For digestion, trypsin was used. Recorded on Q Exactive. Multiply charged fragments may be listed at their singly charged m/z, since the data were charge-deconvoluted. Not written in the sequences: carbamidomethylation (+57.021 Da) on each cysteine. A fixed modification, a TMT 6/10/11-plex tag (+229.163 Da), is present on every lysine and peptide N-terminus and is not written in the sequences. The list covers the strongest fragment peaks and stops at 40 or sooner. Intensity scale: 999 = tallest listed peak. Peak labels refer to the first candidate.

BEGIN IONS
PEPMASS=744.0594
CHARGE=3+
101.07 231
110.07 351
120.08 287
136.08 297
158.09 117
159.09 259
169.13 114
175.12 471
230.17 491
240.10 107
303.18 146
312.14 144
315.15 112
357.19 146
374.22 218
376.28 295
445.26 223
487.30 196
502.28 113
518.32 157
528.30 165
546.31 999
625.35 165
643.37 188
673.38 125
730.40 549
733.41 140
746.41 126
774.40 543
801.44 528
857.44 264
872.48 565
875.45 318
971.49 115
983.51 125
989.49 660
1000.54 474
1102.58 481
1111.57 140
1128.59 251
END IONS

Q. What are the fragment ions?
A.
175.12,y1 +R
303.18,y3 +GA
374.22,y4 +A
487.30,y5 +I
673.38,y6 +W
730.40,y7 +G
801.44,y8 +A
872.48,y9 +A
1000.54,y10 +Q
1128.59,y11 +Q
445.26,b2 +SQ
546.31,b3 +T
643.37,b4 +P
774.40,b5 +M
875.45,b6 +T
989.49,b7 +N
1102.58,b8 +L
158.09,y1-NH3
357.19,y4-NH3
983.51,y10-NH3
1111.57,y11-NH3
528.30,b3-H2O
625.35,b4-H2O
857.44,b6-H2O
971.49,b7-H2O
518.32,a3
746.41,a5
315.15,int AGW
101.07,imm. Q
159.09,imm. W
230.17,whole tag

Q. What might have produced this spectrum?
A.
1. SQTPMTNLQQAAGWIAGAR, secure, 99%

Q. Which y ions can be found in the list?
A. y1, y3, y4, y5, y6, y7, y8, y9, y10 and y11.

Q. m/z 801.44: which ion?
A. The ion observed at m/z 801.44 is y8. It represents the last 8 residues (AGWIAGAR), charge 1+.

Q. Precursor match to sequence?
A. The calculated m/z is 744.0582, so the error is +1.6 ppm.